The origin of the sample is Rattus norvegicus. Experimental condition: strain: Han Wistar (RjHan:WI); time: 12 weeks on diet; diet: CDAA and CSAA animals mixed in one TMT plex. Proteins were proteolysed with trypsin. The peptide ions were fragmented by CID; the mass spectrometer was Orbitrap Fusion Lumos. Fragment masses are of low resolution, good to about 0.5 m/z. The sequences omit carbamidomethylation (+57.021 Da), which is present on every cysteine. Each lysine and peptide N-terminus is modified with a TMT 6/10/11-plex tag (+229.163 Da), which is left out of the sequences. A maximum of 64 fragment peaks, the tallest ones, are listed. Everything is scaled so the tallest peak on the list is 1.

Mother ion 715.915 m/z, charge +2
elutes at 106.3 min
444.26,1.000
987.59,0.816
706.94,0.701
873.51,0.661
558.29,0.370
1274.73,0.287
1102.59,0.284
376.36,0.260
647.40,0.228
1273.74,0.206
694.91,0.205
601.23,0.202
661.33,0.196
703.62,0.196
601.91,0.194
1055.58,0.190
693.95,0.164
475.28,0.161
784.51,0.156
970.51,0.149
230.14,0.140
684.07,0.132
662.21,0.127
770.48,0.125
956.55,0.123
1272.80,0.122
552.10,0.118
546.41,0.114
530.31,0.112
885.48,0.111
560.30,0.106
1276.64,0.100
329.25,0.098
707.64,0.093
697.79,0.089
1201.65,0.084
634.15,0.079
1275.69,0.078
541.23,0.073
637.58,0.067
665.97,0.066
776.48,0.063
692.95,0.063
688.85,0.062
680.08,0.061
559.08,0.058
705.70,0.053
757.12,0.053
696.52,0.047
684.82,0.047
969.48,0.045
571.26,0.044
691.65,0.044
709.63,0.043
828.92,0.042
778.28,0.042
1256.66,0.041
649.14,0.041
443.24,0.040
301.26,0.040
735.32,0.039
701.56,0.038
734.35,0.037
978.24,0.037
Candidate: VDNPETAVK (0.99)
Calculated monoisotopic mass: 1429.8182 Da | Share of listed intensity explained: 60% | Precursor neutral mass: 1429.815 Da | Order taken from the database: none
Explained peaks: b2+ at 444.26 | y7+ at 987.59 | precursor-H2O++ at 706.94 | y6+ at 873.51 | b3+ at 558.29 | y8+ at 1102.59 | y1+ at 376.36 | y4+ at 647.40 | b8+ at 1055.58 | y2+ at 475.28 | b5+ at 784.51 | y7-NH3+ at 970.51 | b7+ at 956.55 | y8++ at 552.10 | y3+ at 546.41 | a3+ at 530.31 | b6+ at 885.48 | b1+ at 329.25 | b3-NH3+ at 541.23 | y5+ at 776.48 | y7-H2O+ at 969.48 | a1+ at 301.26